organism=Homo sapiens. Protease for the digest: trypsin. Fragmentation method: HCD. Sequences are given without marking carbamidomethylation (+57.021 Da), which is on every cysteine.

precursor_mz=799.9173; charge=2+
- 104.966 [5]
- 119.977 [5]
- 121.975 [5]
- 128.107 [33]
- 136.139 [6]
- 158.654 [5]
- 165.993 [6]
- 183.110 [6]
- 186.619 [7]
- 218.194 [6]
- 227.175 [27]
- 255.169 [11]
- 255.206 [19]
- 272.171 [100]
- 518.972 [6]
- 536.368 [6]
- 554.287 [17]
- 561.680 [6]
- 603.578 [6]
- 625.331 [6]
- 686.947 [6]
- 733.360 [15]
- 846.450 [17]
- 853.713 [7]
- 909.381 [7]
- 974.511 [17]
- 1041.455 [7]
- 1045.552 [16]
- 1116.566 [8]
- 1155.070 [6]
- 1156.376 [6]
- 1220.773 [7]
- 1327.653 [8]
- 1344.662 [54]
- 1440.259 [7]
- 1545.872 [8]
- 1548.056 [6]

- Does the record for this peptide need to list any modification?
  Yes. On the peptide: acetylation on the N-terminus.

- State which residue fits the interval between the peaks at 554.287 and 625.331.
  Gap: 71.044 | Match: alanine (A) | Residue mass: 71.037

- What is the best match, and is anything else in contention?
  [+42.0106]-IVGGNAAQLAQFDPR
Estimated confidence: 0.99

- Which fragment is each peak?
  272.171 [y2], 733.360 [y6], 846.450 [y7], 974.511 [y8], 1045.552 [y9], 1116.566 [y10], 1344.662 [y13], 255.169 [b2], 554.287 [b6], 625.331 [b7], 1327.653 [b13], 128.107 [a1], 227.175 [a2]

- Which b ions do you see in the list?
  b2, b6, b7 and b13.

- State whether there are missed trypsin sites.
  Zero missed sites.

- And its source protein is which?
  Glycerol-3-phosphate dehydrogenase [NAD(+)], cytoplasmic (GPD1, P21695), residues 21 to 35.